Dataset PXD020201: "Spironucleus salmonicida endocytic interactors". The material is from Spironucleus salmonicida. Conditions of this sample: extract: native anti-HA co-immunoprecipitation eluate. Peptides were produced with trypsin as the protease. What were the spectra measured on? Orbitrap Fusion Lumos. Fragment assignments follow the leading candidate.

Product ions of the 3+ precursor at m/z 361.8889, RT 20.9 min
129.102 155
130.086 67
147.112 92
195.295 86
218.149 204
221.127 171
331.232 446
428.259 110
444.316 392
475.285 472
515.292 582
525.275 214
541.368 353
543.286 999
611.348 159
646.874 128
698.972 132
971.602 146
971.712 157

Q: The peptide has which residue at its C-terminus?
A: K, lysine.

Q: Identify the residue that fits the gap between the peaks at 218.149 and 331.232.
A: Gap: 113.083 | Match: leucine or isoleucine (L/I) | Residue mass: 113.084

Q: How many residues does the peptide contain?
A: 10 amino acid residues.

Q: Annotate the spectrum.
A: 129.102 y1-H2O; 130.086 y1-NH3; 147.112 y1; 218.149 y2; 331.232 y3; 444.316 y4; 515.292 a5; 525.275 b5-H2O; 541.368 y5; 543.286 b5

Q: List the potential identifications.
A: GLRESPLLAK
Conf.: high, 99%

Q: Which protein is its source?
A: Heat shock protein 70 (SS50377_16516, V6LGV5), residues 993 to 1002; it is shared, with other genes numbering 1.